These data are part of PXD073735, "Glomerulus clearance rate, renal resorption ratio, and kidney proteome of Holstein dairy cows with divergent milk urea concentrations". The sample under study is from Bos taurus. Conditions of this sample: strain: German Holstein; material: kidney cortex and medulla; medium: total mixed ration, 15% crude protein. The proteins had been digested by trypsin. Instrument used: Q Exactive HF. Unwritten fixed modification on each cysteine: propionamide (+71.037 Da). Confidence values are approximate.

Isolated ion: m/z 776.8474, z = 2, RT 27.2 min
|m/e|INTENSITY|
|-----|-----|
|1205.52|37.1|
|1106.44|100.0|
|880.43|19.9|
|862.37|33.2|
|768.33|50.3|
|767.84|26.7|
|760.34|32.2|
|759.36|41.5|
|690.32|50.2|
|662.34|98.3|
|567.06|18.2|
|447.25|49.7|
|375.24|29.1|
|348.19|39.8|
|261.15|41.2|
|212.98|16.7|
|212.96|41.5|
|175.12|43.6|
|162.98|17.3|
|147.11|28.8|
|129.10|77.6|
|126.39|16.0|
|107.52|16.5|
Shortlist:
1. RSSPFDGDEDVSNK - fairly high
Formula: C63H97N19O27
Theoretical neutral mass: 1551.6801 Da
Mass error: +0.1 ppm
Share of listed intensity explained: 58%
Bond coverage: 6 of 13
Taxon: Bos taurus
Measured neutral mass: 1551.680 Da
Residues whose order the peaks leave open: R1-D6, G7-D8, E9-D10
Fragment assignments: y_1-H2O (129.10) | y_1 (147.11) | y_2 (261.15) | y_3 (348.19) | y_4 (447.25) | b_6 (690.32) | p-H2O^2 (767.84) | p-NH3^2 (768.33) | b_8 (862.37) | b_10 (1106.44) | b_11 (1205.52)